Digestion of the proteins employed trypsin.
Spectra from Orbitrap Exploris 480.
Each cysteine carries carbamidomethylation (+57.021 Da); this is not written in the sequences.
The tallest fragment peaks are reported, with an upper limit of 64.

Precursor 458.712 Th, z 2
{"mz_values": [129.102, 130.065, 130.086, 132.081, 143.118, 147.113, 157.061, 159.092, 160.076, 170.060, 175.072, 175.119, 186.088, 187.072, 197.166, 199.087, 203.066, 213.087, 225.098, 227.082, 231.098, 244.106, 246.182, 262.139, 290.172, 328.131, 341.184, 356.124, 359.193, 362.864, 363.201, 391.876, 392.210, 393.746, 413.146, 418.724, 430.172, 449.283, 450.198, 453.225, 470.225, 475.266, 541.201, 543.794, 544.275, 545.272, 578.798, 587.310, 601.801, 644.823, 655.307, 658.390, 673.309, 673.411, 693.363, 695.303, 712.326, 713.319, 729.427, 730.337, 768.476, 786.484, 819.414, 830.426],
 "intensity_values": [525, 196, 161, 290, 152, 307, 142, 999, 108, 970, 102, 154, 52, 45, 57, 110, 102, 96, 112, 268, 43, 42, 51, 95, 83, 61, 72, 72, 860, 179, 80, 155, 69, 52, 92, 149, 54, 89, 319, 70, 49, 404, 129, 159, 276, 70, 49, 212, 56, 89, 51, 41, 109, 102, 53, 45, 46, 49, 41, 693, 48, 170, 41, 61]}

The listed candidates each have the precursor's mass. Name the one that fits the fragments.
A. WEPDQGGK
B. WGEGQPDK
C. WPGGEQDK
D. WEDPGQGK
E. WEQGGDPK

B. Matched fragment ions of the b and y series: 2 for A, 8 for B, 3 for C, 2 for D and 3 for E.

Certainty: 0.99
Peak labels:
- 159.092: Imm-W
- 359.193: y3
- 730.337: y7
- 129.102: y1-18
- 450.198: precursor-17^2+
- 147.113: y1
- 544.275: y5
- 130.086: y1-17
- 541.201: b5-17
- 673.309: y6
- 213.087: int(PD)
- 262.139: y2
- 341.184: y3-18
- 430.172: b4
- 186.088: int(GQ)
- 655.307: y6-18
- 470.225: y4-17
- 712.326: y7-18
- 187.072: int(GE)
- 244.106: b2